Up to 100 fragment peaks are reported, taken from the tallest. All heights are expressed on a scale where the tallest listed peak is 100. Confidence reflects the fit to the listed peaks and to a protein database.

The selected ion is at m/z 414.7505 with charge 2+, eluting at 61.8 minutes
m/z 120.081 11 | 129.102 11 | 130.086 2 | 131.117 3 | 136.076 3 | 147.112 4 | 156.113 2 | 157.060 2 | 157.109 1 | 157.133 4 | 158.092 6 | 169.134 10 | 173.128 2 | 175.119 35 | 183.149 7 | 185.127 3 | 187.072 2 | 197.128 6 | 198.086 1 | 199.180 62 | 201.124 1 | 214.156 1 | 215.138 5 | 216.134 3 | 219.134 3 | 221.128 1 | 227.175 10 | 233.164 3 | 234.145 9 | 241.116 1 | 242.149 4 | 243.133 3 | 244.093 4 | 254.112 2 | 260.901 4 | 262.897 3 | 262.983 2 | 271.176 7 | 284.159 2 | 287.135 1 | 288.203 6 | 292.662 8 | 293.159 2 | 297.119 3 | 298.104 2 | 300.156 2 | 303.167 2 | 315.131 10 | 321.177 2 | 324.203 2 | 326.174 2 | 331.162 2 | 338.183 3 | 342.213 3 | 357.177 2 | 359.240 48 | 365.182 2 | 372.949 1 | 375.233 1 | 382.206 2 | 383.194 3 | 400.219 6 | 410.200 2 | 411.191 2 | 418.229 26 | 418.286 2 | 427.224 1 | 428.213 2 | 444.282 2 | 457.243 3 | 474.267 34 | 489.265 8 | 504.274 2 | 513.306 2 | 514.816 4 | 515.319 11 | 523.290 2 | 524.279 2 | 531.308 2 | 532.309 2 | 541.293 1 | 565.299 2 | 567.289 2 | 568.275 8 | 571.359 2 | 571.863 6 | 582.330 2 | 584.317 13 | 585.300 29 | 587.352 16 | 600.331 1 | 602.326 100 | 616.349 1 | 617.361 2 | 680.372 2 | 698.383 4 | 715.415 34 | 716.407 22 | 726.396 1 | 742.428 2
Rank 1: LLQDAIR
Est. probability: 70%
Other candidates: LLQDALR, probability 30%
Leucine and isoleucine cannot be told apart here.
Measured neutral mass: 827.486 Da
Interpreted peaks for the first candidate:
mz,ion
175.12,y1
288.20,y2
359.24,y3
474.27,y4
602.33,y5
715.42,y6
227.18,b2
541.29,b5
157.11,y1-H2O
158.09,y1-NH3
271.18,y2-NH3
342.21,y3-NH3
457.24,y4-NH3
584.32,y5-H2O
585.30,y5-NH3
292.66,y5-H2O++
698.38,y6-NH3
523.29,b5-H2O
199.18,a2
513.31,a5
157.13,internal AI-CO
185.13,internal AI
187.07,internal DA
214.16,internal LQ-CO
242.15,internal LQ
244.09,internal QD
300.16,internal DAI
315.13,internal QDA
357.18,internal LQD
428.21,internal LQDA

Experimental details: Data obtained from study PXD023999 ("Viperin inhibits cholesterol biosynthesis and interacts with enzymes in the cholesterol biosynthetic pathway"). The origin of the sample is Homo sapiens. Recorded for this sample: strain: HEK293T; material: cells; genotype: 3x-FLAG empty vector; treatment: anti-FLAG pull-down; extract: anti-FLAG immunoprecipitation. The enzyme used for digestion was trypsin. Instrument used: Orbitrap Fusion. Fragmentation used: HCD.